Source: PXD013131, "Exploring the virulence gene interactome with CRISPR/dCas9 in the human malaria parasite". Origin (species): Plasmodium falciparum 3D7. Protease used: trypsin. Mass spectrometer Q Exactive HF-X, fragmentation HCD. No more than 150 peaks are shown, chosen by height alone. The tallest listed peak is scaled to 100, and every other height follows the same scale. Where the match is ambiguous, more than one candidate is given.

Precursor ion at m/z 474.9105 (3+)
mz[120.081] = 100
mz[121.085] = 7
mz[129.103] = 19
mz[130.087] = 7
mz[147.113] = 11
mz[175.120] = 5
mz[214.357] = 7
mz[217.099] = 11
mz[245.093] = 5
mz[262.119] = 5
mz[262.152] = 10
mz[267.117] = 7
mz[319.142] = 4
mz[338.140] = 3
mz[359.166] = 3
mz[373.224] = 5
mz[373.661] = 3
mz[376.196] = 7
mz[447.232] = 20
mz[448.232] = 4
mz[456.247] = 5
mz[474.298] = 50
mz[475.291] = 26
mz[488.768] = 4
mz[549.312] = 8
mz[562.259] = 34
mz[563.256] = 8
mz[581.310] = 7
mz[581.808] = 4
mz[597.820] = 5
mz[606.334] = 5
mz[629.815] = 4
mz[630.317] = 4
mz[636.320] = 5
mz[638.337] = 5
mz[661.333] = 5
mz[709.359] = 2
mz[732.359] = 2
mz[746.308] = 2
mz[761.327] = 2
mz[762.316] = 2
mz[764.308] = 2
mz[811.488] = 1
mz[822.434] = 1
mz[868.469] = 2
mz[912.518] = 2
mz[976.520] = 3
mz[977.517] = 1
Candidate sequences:
- FNGQTTRPINM(ox)K (90%)
Precursor error: +0.8 ppm | Share of listed intensity explained: 44% | Bond coverage: 5 of 11 | Taxon: Plasmodium falciparum | Observed mass: 1421.710 Da | Residues whose order the peaks leave open: T5-M11
Fragment ions:
120.081: imm. F
121.085: imm. F isotope
129.103: y1-H2O+
130.087: y1-NH3+
147.113: y1+
245.093: b2-NH3+
262.119: b2+
319.142: b3+
488.768: y8++
549.312: y10-CH4SO++
581.310: y10++
581.808: y10++ isotope
606.334: y11-CH4SO++
638.337: y11++
976.520: y8+
977.517: y8+ isotope